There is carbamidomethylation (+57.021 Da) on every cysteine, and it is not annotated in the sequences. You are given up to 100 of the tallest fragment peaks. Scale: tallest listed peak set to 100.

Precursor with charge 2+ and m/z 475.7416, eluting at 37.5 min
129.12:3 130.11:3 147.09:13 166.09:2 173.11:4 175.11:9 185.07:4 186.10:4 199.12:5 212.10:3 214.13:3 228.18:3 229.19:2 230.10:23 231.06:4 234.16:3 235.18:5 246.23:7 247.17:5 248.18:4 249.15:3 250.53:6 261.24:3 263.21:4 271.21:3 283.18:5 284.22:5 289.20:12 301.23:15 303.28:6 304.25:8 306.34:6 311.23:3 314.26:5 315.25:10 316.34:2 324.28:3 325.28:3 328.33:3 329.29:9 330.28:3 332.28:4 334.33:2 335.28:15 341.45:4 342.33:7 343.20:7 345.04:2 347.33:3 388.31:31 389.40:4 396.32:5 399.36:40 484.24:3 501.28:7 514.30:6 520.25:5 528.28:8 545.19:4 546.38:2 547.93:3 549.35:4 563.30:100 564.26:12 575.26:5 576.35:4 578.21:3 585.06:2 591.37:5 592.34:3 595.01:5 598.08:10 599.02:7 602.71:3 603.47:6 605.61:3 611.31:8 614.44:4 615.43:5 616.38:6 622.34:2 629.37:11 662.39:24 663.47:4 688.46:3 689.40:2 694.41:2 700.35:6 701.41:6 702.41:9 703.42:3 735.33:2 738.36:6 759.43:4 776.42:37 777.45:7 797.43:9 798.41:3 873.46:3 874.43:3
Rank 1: SSNVLDTSK [confident]
Modified residues: none
Error: -3.1 ppm
Intensity explained: 42%
Bonds covered: 6 of 8
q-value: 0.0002
Fragment matches:
129.12	y1-H2O
130.11	y1-NH3
147.09	y1 or a2
175.11	b2
234.16	y2
271.21	b3-H2O
289.20	b3
335.28	y3
388.31	b4
389.40	b4 isotope
484.24	b5-NH3
501.28	b5
563.30	y5
564.26	y5 isotope
616.38	b6
662.39	y6
663.47	y6 isotope
700.35	b7-NH3
759.43	y7-NH3
776.42	y7
777.45	y7 isotope

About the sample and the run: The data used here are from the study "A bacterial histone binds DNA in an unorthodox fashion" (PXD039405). Conditions of this sample: organism: Bdellovibrio bacteriovorus; material: cells; extract: sucrose gradient top fraction (soluble cytosolic proteins); method: LTQ Orbitrap Velos, CID, 120 min stepped gradient. For digestion, trypsin was used. Which fragmentation method? CID. MS2 resolution: low (0.5 m/z tolerance).